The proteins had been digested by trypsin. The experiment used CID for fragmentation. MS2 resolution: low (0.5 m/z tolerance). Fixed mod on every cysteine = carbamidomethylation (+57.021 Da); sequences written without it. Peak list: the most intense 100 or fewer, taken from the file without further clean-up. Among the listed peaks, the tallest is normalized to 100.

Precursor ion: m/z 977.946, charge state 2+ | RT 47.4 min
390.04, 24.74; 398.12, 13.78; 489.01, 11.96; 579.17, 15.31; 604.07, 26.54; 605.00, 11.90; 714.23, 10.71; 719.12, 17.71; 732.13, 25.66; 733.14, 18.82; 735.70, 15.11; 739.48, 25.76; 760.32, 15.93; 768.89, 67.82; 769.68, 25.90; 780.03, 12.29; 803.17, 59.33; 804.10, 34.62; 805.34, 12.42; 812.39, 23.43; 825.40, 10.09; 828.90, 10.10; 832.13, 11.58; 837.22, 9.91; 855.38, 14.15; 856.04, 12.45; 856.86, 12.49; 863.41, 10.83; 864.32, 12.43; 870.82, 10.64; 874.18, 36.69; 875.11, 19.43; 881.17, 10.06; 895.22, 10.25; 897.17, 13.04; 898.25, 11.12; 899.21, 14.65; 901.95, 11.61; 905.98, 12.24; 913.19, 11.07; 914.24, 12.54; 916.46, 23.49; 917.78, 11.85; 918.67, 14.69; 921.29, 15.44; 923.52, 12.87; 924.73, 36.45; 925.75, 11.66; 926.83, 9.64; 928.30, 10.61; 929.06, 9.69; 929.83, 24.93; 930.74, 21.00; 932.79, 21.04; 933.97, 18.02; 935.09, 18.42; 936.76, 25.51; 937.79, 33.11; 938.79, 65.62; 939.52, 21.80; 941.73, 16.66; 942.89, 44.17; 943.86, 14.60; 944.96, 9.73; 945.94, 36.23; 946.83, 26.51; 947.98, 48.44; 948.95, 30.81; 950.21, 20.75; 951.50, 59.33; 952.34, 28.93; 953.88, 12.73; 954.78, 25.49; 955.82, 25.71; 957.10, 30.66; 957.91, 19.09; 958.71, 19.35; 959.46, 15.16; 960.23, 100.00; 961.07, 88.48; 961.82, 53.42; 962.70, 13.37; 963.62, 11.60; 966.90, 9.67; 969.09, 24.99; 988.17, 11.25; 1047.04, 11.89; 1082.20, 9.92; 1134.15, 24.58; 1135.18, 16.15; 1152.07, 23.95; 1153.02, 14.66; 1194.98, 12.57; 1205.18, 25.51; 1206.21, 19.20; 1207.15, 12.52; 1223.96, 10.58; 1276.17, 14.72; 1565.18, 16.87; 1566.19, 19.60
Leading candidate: DESSPYAAM[Oxidation]LAAQDVSQR, very high
Modifications: oxidation on M9 | Monoisotopic mass: 1953.8738 Da | Explained intensity: 17% | Residues the ladder does not order: D1-S3, P5-L10, A12-Q13, S16-R18
What each peak is: y3 = 390.04, y4 = 489.01, y5 = 604.07, y5 isotope = 605.00, y6 or b7-H2O = 732.13, y14²⁺ = 768.89, y7 = 803.17, y7 isotope = 804.10, y15²⁺ = 812.39, y8 = 874.18, y8 isotope = 875.11, b9-H2O = 950.21